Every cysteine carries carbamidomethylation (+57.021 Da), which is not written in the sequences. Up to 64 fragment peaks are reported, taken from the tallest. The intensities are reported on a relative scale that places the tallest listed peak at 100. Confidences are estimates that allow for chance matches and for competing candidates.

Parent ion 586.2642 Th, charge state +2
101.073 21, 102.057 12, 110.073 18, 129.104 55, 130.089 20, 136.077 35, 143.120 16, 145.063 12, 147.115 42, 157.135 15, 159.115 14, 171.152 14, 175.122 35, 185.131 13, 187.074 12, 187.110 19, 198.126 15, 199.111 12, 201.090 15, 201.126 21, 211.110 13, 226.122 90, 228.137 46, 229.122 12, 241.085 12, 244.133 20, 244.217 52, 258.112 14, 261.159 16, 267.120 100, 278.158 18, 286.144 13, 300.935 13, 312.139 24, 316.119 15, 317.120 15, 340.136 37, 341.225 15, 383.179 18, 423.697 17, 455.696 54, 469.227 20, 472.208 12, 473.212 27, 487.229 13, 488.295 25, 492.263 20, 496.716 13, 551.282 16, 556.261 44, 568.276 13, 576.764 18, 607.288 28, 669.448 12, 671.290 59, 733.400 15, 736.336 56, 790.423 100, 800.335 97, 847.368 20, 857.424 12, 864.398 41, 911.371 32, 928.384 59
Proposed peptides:
1. GSVQEDSFM(ox)R 0.99
Bond coverage: 7 of 9 | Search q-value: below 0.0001 | From protein: DNA polymerase III PolC-type (polC, A0AAW8RE42) | Organism: Carnobacterium divergens
Peak assignments:
800.34 → y6
226.12 → b3-18
671.29 → y5
928.38 → y7
736.34 → y6-64
455.70 → y7-18^2
556.26 → y4
864.40 → y7-64
175.12 → y1
911.37 → y7-17
607.29 → y5-64
101.07 → Imm-Q
244.13 → b3
469.23 → y3
492.26 → y4-64
102.06 → Imm-E
472.21 → VQED internal
145.06 → b2

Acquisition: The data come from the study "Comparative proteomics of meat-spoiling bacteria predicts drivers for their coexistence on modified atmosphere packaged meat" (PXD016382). Experimental condition: material: bacterial cells; medium: meat simulation medium; time: exponential growth phase. Proteins were cut into peptides with trypsin. Acquisition: HCD on Q Exactive HF-X.